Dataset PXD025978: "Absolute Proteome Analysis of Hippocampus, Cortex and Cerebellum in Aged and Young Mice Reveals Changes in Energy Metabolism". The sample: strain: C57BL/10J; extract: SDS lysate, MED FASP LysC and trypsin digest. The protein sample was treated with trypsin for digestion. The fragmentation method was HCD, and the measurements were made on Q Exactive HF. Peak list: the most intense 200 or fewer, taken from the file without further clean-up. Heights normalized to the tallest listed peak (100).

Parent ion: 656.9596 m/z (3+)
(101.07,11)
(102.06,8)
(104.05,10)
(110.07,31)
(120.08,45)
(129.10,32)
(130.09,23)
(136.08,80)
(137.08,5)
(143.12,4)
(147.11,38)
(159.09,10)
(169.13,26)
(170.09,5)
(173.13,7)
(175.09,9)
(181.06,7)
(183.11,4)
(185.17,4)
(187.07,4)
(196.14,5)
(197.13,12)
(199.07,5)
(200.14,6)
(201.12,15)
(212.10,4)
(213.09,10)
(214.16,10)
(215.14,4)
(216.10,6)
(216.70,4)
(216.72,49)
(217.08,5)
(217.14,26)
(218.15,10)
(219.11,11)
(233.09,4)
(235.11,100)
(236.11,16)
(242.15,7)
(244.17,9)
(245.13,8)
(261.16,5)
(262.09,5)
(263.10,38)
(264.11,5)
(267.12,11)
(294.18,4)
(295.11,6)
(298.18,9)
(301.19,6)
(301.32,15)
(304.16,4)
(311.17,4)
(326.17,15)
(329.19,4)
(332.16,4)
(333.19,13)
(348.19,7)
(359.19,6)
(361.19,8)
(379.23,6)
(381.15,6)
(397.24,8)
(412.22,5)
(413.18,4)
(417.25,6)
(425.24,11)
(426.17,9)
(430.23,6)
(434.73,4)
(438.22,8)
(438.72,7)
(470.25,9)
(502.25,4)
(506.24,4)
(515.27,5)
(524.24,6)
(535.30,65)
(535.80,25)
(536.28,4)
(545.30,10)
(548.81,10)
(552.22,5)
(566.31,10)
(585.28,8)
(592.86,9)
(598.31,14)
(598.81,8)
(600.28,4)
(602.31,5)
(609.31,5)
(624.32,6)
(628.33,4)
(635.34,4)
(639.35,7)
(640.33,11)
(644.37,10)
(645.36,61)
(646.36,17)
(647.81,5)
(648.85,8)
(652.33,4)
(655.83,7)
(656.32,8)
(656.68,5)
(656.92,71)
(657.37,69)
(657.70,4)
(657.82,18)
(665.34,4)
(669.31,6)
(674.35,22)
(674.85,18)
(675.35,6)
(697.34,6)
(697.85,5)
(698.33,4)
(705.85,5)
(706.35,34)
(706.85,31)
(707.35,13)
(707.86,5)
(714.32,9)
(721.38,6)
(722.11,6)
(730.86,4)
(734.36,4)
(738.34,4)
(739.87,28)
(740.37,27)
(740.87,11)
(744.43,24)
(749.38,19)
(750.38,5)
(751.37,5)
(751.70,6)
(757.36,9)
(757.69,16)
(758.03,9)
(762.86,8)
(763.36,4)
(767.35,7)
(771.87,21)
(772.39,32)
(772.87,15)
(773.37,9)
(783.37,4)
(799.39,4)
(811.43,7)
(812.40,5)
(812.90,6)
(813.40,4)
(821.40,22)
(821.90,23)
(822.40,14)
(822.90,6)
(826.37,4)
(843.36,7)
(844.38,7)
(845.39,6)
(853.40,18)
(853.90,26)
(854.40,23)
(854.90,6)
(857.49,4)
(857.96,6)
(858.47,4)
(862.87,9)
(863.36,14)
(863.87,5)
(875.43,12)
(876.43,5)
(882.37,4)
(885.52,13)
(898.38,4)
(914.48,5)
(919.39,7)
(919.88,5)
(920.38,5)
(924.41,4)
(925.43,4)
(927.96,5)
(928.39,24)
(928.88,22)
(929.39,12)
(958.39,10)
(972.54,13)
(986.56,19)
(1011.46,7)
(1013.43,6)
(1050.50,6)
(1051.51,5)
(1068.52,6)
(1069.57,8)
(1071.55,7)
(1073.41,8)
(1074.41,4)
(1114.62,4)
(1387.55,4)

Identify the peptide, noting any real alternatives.
IMNRSFFDDEEDHWK [very high]

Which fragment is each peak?
immonium E (102.06), immonium M (104.05), immonium H (110.07), immonium F (120.08), y1-H2O (129.10), y1-NH3 (130.09), y1 (147.11), immonium W (159.09), a2 (217.14), b2 (245.13), y2 (333.19), y6-H2O^2 (413.18), y3 (470.25), b8^2 (506.24), b4 (515.27), y4 (585.28), b5 (602.31), y5 (714.32), a6 (721.38), b6 (749.38), b6 M+1 (750.38), y6 (843.36), y13^2 (862.87), y13^2 M+1 (863.36), y13^2 M+2 (863.87), y14-H2O^2 (919.39), y14-H2O^2 M+1 (919.88), y14-H2O^2 M+2 (920.38), y14^2 (928.39), y14^2 M+1 (928.88), y14^2 M+2 (929.39), y7 (958.39), b8 (1011.46), y8 (1073.41), y8 M+1 (1074.41)
Another precursor seems to contribute: LSQTLQVQLER (2+, m/z 657.87): b2 (201.12), y2 (304.16), y3 (417.25), b4 (430.23), y4 (545.30), y5 (644.37), y8 (986.56), y9 (1114.62)